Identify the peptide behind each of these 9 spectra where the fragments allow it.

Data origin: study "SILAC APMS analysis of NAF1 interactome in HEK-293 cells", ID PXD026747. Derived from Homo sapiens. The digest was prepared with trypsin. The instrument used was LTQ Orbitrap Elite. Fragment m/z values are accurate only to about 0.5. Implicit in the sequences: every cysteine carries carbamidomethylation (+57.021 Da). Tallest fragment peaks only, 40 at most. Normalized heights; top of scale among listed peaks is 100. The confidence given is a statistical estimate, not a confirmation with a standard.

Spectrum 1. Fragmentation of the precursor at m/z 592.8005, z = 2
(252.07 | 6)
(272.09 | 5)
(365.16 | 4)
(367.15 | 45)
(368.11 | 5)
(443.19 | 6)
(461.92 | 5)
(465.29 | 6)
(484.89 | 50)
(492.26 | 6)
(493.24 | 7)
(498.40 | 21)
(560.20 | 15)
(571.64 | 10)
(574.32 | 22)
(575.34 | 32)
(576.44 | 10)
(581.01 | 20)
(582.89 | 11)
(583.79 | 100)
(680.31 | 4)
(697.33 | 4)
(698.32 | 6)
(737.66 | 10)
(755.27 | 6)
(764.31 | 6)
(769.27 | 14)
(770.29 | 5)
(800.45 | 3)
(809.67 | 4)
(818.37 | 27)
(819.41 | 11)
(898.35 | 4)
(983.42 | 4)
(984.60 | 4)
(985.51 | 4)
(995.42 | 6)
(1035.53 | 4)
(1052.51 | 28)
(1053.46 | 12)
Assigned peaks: 367.15 y2; 698.32 y5; 769.27 y6; 898.35 y7; 995.42 y8; 498.40 y8^2+; 1052.51 y9; 818.37 b8; 680.31 y5-H2O; 1035.53 y9-NH3; 800.45 b8-H2O; 574.32 a6; 583.79 prec-H2O^2+; 368.11 y2 isotope; 770.29 y6 isotope; 819.41 b8 isotope; 1053.46 y9 isotope
What it could be:
1. K[Label:2H(4)]GPEADSEWR[Label:13C(6)] (prob. 99%)

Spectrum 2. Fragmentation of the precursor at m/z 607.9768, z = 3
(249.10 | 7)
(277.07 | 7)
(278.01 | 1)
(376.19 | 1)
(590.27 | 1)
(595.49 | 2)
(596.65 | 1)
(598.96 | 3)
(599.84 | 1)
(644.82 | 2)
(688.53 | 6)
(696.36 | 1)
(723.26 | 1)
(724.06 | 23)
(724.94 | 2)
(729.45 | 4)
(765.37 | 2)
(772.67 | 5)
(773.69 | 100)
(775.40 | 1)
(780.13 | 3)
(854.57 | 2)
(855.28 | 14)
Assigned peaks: 688.53 y12^2+; 724.06 y13^2+; 773.69 y14^2+; 855.28 y15^2+; 277.07 b2; 780.13 b14^2+; 249.10 a2
What it could be:
1. IYVASVHQDLSDDDIK[Label:2H(4)] (prob. 99%)

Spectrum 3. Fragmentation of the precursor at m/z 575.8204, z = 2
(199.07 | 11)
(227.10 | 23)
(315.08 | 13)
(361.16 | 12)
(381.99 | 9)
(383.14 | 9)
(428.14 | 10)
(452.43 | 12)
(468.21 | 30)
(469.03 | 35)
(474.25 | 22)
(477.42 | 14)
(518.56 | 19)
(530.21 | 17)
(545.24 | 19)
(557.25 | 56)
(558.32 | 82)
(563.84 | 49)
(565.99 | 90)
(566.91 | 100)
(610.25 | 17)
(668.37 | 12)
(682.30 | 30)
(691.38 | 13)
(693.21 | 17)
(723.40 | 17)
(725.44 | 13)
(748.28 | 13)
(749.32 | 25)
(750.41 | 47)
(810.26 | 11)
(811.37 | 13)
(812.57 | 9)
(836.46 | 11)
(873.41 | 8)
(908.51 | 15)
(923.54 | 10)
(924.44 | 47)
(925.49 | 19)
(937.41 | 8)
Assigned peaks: 610.25 y5; 723.40 y6; 836.46 y7; 518.56 y9^2+; 315.08 b3; 428.14 b4; 227.10 b2-NH3; 566.91 prec-H2O^2+
What it could be:
1. DQALILMNAR[Label:13C(6)] (prob. 35%)
2. anything else (prob. 65%)

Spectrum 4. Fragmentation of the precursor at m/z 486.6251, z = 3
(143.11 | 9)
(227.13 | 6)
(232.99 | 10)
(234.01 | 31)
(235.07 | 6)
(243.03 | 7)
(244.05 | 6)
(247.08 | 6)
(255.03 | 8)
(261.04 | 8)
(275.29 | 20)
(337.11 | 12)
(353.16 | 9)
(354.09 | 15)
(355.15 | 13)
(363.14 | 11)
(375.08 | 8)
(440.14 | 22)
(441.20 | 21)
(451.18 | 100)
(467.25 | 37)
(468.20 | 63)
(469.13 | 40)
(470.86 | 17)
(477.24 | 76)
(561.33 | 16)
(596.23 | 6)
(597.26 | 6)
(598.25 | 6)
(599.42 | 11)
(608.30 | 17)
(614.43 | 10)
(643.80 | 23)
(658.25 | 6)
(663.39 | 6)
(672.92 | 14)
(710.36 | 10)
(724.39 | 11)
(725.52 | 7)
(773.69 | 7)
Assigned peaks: 353.16 y3; 363.14 y9^3+; 608.30 y10^2+; 672.92 y11^2+; 243.03 b2; 440.14 b7^2+; 561.33 y5-H2O; 354.09 b3-H2O; 467.25 b4-H2O; 234.01 y4^2+ or y2-H2O; 599.42 b5-H2O or y10-H2O^2+
What it could be:
1. IEEIK[Label:2H(4)]DFLLTAR[Label:13C(6)] (prob. 35%)
2. anything else (prob. 65%)

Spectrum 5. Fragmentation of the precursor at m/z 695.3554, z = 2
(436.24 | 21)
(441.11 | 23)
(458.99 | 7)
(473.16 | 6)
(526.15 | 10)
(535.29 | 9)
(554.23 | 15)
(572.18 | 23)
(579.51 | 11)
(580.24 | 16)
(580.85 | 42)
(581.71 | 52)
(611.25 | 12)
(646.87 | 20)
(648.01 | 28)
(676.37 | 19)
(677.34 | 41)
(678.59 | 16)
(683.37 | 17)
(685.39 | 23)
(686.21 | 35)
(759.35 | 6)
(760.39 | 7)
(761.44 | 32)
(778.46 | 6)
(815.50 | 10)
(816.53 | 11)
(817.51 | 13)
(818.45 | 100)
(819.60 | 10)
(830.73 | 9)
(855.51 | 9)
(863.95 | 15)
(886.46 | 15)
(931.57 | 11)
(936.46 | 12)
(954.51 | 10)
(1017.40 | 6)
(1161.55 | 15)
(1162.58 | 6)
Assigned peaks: 436.24 y4; 535.29 y5; 761.44 y7; 818.45 y8; 931.57 y9; 1161.55 y11; 581.71 y11^2+; 458.99 b4; 572.18 b5; 855.51 b8; 954.51 b9; 441.11 b4-H2O; 554.23 b5-H2O; 611.25 b6-H2O; 936.46 b9-H2O; 686.21 prec-H2O^2+; 819.60 y8 isotope; 1162.58 y11 isotope
What it could be:
1. EVDDLGPEVGDIK[Label:2H(4)] (prob. 99%)

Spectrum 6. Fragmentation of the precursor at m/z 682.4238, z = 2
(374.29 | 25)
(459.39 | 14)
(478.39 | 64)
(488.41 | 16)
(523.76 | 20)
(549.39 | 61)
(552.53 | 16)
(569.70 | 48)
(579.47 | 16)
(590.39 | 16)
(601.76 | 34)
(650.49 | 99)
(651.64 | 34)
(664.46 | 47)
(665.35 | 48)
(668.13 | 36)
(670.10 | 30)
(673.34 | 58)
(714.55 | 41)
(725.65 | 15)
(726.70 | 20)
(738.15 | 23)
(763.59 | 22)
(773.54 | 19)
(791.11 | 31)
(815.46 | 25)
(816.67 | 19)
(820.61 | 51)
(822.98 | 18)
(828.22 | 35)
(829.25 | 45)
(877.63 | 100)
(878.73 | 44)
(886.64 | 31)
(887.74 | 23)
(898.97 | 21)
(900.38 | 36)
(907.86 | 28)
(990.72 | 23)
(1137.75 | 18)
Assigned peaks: 478.39 y4; 549.39 y5; 650.49 y6; 763.59 y7; 820.61 y8; 877.63 y9; 990.72 y10; 1137.75 y11; 569.70 y11^2+; 374.29 b3; 714.55 b7; 815.46 b8; 886.64 b9; 459.39 a4; 673.34 prec-H2O^2+; 651.64 y6 isotope; 878.73 y9 isotope; 887.74 b9 isotope
What it could be:
1. ILFIGGITAPTVR[Label:13C(6)] (prob. 99%)

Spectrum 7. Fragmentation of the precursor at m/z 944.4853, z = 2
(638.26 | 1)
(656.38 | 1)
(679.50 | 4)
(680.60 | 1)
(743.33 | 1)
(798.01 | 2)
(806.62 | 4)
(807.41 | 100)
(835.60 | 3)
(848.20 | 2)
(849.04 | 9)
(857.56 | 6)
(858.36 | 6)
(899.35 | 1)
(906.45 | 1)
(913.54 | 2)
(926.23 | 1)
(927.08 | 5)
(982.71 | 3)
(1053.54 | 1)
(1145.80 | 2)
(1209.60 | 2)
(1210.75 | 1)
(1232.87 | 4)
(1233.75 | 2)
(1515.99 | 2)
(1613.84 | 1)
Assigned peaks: 679.50 y6; 835.60 y8; 982.71 y9; 1232.87 y11; 807.41 y15^2+; 857.56 y16^2+; 656.38 b7; 906.45 b9; 1053.54 b10; 1209.60 b12; 798.01 y15-H2O^2+; 680.60 y6 isotope; 1210.75 b12 isotope; 1233.75 y11 isotope
What it could be:
1. SSTPPGESYFGVSSLQLK[Label:2H(4)] (prob. 90%)

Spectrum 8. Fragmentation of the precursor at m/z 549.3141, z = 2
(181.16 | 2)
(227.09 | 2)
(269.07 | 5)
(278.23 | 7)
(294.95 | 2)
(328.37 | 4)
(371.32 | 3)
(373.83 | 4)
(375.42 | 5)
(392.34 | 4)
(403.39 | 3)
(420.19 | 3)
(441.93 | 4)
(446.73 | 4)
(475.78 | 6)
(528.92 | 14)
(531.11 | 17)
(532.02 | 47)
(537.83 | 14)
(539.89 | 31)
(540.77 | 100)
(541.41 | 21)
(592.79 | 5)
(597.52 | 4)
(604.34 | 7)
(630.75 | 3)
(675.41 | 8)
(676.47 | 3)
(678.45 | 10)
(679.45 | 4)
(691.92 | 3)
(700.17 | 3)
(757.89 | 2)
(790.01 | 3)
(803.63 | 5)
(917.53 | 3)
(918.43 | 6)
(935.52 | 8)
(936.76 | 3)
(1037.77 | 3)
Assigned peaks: 181.16 y1; 678.45 y6; 935.52 y8; 420.19 b3; 604.34 b5; 675.41 b6; 278.23 y2-NH3; 918.43 y8-NH3; 392.34 a3; 539.89 prec-H2O^2+; 676.47 b6 isotope; 679.45 y6 isotope
What it could be:
1. R[Label:13C(6)]QEAIAQNR[Label:13C(6)] (prob. 99%)

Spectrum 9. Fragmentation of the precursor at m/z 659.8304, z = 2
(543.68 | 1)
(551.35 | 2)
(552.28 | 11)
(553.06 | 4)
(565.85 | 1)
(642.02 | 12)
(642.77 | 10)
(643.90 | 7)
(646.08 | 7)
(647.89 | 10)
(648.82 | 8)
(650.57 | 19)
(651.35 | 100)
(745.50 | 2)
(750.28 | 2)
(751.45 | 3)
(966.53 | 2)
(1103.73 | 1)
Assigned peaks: 750.28 y7; 551.35 b5-H2O; 552.28 b5-NH3 or y10^2+; 650.57 prec-H2O^2+
What it could be:
1. QSHSESPSLQSK[Label:2H(4)] (prob. 80%)
2. anything else (prob. 20%)